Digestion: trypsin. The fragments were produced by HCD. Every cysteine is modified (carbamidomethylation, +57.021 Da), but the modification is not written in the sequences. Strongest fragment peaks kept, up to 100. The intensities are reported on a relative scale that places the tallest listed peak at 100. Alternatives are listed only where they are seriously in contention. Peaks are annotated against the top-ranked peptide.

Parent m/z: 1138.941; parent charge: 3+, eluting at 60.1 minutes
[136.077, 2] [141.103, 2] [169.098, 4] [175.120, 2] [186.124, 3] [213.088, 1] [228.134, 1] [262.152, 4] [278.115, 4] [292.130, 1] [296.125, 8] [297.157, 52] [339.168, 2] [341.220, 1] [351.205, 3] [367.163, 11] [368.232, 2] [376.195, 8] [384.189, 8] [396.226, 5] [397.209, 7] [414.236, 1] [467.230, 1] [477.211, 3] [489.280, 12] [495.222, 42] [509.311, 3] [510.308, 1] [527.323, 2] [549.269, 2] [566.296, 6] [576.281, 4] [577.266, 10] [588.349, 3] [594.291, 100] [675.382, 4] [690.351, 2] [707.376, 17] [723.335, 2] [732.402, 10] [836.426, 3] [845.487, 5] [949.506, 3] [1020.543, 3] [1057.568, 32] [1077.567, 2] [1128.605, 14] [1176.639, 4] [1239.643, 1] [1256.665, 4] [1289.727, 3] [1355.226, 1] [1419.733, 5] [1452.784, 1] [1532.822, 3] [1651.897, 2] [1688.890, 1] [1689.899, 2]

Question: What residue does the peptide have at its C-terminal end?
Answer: The residue is arginine (R).

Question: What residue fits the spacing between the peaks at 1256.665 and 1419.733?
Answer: Gap 163.068: tyrosine (Y), residue mass 163.063.

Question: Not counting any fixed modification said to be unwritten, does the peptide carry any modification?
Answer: Yes, it bears cyclisation to pyroglutamate on the N-terminus.

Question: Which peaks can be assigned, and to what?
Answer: y1 = 175.12 | y2 = 262.15 | y3 = 376.20 | y4 = 489.28 | y5 = 588.35 | y6 = 675.38 | y7 = 732.40 | y8 = 845.49 | y10 = 1057.57 | y11 = 1128.61 | y12 = 1256.67 | y13 = 1419.73 | y14 = 1532.82 | y16 = 1688.89 | b3 = 296.13 | b4 = 367.16 | b5 = 495.22 | b6 = 594.29 | b7 = 707.38 | y12-NH3 = 1239.64 | b3-H2O = 278.12 | b5-H2O = 477.21 | b6-H2O = 576.28 | b6-NH3 = 577.27 | b7-NH3 = 690.35 | a4 = 339.17 | a5 = 467.23 | a6 = 566.30 | internal PA-CO = 141.10 | internal PA = 169.10 | internal PD = 213.09 | internal QV = 228.13 | internal YQ = 292.13 | internal PAQ = 297.16 | internal QVI = 341.22 | internal SPAQ = 384.19 | internal PAQV = 396.23 | internal PLAD = 397.21 | internal SVIN = 414.24 | internal PAQVI = 509.31 | internal PLADYY = 723.34 | imm Y = 136.08 | y16 isotope = 1689.90

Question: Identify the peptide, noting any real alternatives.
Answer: [Gln->pyro-Glu]-QSPAQVIPLADYYIIAGVIYQAPDLGSVINSR, probability 99%